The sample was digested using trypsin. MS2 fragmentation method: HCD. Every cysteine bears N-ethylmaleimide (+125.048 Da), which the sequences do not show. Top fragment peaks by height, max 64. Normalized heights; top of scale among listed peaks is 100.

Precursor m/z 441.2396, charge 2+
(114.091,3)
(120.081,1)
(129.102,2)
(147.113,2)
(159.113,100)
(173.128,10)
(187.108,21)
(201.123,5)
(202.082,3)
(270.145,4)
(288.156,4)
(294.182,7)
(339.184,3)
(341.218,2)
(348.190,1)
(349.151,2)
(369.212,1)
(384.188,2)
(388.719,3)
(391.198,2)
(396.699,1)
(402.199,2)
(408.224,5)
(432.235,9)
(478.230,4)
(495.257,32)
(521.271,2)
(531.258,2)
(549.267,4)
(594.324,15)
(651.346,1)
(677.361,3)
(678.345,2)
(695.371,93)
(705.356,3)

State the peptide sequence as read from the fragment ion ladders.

Converting the precursor at m/z 441.2396 (2+) to neutral mass gives 880.465 Da.

The y series is read from the C-terminus and starts from water plus a proton (19.018):
y1 147.113: +128.095 = K
y2 294.182: +147.069 = F
y3 408.224: +114.042 = N
y4 495.257: +87.033 = S
y5 594.324: +99.067 = V
y6 695.371: +101.047 = T
Gap between the last y ion and the whole peptide (MH+): 186.10 = possibly S + V

b fragments, read from the N-terminus, starting with one proton (1.007):
b2 187.108: +186.101 = possibly S + V
b3 288.156: +101.048 = T

That gives [186.101]TVSNFK; these steps do not settle the rest.

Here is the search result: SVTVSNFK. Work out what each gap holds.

SV accounts for the 186.101 gap (calc. 186.100).
Total: 880.465 Da calculated, 880.465 Da from the precursor.

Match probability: 99%
Peak assignments: 159.11 [a2]; 695.37 [y6]; 495.26 [y4]; 187.11 [b2]; 594.32 [y5]; 173.13 [internal-VT-CO]; 432.24 [parent-H2O++]; 294.18 [y2]; 201.12 [internal-VT]; 408.22 [y3]; 288.16 [b3]; 478.23 [y4-NH3]; 270.15 [b3-H2O]; 677.36 [y6-H2O]; 202.08 [internal-SN]; 388.72 [y7-H2O++]; 339.18 [y6-H2O++]; 147.11 [y1]; 129.10 [y1-H2O]; 391.20 [y3-NH3]; 678.35 [y6-NH3]; 402.20 [internal-TVSN]; 349.15 [internal-SNF]; 369.21 [b4-H2O]; 348.19 [y6++]; 120.08 [imm(F)]